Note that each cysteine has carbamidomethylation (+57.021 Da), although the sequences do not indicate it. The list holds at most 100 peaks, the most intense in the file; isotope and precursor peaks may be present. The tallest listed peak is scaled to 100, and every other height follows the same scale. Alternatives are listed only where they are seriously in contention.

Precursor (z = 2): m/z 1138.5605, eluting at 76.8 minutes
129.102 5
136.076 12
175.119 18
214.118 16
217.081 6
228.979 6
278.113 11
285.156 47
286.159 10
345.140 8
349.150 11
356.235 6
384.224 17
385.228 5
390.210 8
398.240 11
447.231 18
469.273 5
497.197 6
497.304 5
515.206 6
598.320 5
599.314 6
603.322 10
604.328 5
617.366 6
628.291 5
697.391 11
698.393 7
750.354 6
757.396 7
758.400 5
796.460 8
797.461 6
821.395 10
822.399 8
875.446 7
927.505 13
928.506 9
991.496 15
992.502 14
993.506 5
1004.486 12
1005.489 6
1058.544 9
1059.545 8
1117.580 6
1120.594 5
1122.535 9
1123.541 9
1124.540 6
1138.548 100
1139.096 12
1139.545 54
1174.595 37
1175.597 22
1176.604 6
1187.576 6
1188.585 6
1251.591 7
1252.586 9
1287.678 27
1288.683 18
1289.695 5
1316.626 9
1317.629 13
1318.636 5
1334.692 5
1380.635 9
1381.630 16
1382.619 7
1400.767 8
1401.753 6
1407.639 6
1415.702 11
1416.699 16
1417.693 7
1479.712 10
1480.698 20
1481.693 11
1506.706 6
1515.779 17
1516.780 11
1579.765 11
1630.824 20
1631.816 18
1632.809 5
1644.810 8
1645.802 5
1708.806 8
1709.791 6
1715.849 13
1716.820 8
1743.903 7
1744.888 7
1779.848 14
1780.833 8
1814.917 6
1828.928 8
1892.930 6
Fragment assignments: 175.119 is y1, 617.366 is y5, 875.446 is y7, 1004.486 is y8, 1117.580 is y9, 1174.595 is y10, 1287.678 is y11, 1400.767 is y12, 1515.779 is y13, 1630.824 is y14, 1743.903 is y15, 217.081 is b2, 345.140 is b3, 515.206 is b5-H2O, 628.291 is b6-H2O, 1005.489 is y8 isotope, 1175.597 is y10 isotope, 1176.604 is y10 2nd isotope, 1288.683 is y11 isotope, 1289.695 is y11 2nd isotope, 1516.780 is y13 isotope, 1631.816 is y14 isotope, 1632.809 is y14 2nd isotope
Hits:
1. SEQSTIDDILGLEEESLLER [confident]
Calculated monoisotopic mass: 2275.1067 Da
Intensity explained: 25%
Cleavages seen: 13 of 19
Precursor neutral mass: 2275.106 Da

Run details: Sample details: organism: Metallosphaera javensis and Candidatus Micrarchaeota ARM-1; material: whole cells; treatment: co-culture with symbiont ARM-1. Proteins were cut into peptides with trypsin. Mass spectrometer Orbitrap Exploris 480, fragmentation HCD.